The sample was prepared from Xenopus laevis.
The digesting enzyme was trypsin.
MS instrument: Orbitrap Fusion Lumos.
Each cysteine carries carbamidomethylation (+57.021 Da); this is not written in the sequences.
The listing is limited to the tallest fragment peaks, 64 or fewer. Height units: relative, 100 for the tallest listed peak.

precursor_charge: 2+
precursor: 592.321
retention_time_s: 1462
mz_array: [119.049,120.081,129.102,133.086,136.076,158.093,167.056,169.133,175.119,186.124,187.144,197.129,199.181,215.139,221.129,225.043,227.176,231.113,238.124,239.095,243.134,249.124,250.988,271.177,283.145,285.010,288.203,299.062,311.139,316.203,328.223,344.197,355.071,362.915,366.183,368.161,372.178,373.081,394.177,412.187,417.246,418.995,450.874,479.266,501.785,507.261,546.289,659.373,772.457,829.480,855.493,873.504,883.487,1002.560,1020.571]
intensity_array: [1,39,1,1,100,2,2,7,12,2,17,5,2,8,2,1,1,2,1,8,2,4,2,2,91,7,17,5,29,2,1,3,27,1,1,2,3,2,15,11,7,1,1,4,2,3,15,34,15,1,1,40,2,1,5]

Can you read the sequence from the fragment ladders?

Neutral mass 1182.627 Da (precursor m/z 592.321, 2+).

y series | from C-terminus | start H2O + H+ (19.018):
y1 175.119: +156.101 = R
y2 288.203: +113.084 = L/I
y3 417.246: +129.043 = E
y4 546.289: +129.043 = E
y5 659.373: +113.084 = L/I
y6 772.457: +113.084 = L/I
y7 873.504: +101.047 = T
y8 1020.571: +147.067 = F
From the last y ion to the whole peptide (MH+): 163.06 = Y

b series, reading in from the N-terminus, initial value a proton (1.007):
b2 311.139: +310.132 = tentatively F + Y, order unknown
b3 412.187: +101.048 = T

The peptide assignment is YFTIIEELR, for which the calculated mass is 1182.628 Da. Note that the steps do not separate L from I.

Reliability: 0.99
Assignments:
- imm F, 120.081
- imm Y, 136.076
- y1-NH3, 158.093
- y1, 175.119
- int. TI-CO, 187.144
- int. TI-H2O, 197.129
- int. II-CO, 199.181
- int. TI, 215.139
- int. FT-CO, 221.129
- int. II, 227.176
- int. FT-H2O, 231.113
- int. IE, 243.134
- int. FT, 249.124
- y2-NH3, 271.177
- a2, 283.145
- y2, 288.203
- b2, 311.139
- int. TII, 328.223
- int. IEE, 372.178
- b3-H2O, 394.177
- b3, 412.187
- y3, 417.246
- y8-H2O^2, 501.785
- b4-H2O, 507.261
- y4, 546.289
- y5, 659.373
- y6, 772.457
- y7-H2O, 855.493
- y7, 873.504
- y8-H2O, 1002.560
- y8, 1020.571